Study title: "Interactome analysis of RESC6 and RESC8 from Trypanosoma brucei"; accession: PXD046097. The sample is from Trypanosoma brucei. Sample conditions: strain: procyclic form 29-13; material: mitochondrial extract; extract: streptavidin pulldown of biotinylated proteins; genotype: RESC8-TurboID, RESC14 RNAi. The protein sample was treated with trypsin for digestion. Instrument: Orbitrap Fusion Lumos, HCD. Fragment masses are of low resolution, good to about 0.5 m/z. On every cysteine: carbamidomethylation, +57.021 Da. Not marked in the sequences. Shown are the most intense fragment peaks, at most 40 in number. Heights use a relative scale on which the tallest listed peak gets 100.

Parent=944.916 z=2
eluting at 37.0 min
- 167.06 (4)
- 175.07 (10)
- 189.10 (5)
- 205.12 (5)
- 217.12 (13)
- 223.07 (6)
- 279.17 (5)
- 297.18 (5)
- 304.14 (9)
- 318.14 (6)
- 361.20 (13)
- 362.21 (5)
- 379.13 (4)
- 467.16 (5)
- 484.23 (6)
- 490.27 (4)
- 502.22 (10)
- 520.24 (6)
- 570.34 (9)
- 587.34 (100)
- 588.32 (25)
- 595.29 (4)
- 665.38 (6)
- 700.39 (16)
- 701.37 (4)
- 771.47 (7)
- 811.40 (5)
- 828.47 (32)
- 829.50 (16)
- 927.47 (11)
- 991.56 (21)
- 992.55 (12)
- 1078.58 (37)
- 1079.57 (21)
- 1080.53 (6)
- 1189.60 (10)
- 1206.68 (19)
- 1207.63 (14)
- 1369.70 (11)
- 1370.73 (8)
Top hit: SETSDYQSYGAIPEGER
Reliability: very strong
PTMs: none | Chemical formula: C79H117N21O33 | Theoretical neutral mass: 1887.8123 Da | Share of listed intensity explained: 87% | Backbone bonds with an ion: 14 of 16 | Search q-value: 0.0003 | Species: Trypanosoma brucei | Neutral mass: 1887.817 Da
Fragment matches: {"175.07": "y_1", "304.14": "y_2", "361.20": "y_3", "490.27": "y_4", "587.34": "y_5", "700.39": "y_6", "771.47": "y_7", "828.47": "y_8", "991.56": "y_9", "1078.58": "y_10", "1206.68": "y_11", "1369.70": "y_12", "217.12": "b_2", "318.14": "b_3", "520.24": "b_5", "811.40": "b_7", "570.34": "y_5-NH3", "502.22": "b_5-H2O", "665.38": "b_6-H2O", "189.10": "a_2", "1189.60": "b_11 or y_11-NH3", "588.32": "y_5 iso1", "701.37": "y_6 iso1", "829.50": "y_8 iso1", "992.55": "y_9 iso1", "1079.57": "y_10 iso1", "1207.63": "y_11 iso1", "1370.73": "y_12 iso1"}